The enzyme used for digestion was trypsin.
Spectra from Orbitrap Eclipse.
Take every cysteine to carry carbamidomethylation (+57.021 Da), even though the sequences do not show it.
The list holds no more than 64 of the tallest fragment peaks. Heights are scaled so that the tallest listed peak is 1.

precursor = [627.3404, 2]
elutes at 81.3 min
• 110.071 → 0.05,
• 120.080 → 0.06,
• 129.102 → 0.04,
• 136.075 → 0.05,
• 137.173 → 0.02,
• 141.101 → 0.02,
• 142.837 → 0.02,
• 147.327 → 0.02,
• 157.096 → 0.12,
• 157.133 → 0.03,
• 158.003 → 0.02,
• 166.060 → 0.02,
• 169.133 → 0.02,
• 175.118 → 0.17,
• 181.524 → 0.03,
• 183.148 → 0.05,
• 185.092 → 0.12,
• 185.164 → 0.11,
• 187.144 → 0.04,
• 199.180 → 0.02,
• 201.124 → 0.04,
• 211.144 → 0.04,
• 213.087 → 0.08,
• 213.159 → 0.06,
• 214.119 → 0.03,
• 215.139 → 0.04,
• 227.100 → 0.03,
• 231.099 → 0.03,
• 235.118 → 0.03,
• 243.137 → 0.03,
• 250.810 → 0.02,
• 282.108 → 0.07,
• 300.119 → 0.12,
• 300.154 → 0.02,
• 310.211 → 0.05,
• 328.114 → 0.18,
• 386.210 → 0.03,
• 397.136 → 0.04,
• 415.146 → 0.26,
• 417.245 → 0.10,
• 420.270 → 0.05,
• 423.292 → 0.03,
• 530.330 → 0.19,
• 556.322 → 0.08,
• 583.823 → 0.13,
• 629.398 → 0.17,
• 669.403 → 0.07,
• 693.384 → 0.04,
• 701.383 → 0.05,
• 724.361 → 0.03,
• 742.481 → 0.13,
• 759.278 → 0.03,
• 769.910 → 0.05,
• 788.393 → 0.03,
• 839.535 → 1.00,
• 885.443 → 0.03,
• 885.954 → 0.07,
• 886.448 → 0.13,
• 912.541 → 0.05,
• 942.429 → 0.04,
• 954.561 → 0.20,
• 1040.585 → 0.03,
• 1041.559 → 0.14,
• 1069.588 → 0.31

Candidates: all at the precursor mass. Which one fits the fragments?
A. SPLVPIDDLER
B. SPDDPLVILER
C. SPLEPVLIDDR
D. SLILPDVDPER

B - SPDDPLVILER.

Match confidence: 0.99
Fragment assignments:
m/z 839.54: y7
m/z 1069.59: y9
m/z 415.15: b4
m/z 954.56: y8
m/z 530.33: y4
m/z 328.11: internal PDD
m/z 629.40: y5
m/z 175.12: y1
m/z 742.48: y6
m/z 583.82: y10(2+)
m/z 185.09: b2
m/z 157.10: a2
m/z 300.12: b3
m/z 185.16: internal LV-28
m/z 417.25: y3
m/z 213.09: internal PD
m/z 282.11: b3-18
m/z 213.16: internal LV
m/z 310.21: internal PLV
m/z 420.27: y7(2+)
m/z 183.15: internal PL-28
m/z 211.14: internal PL
m/z 397.14: b4-18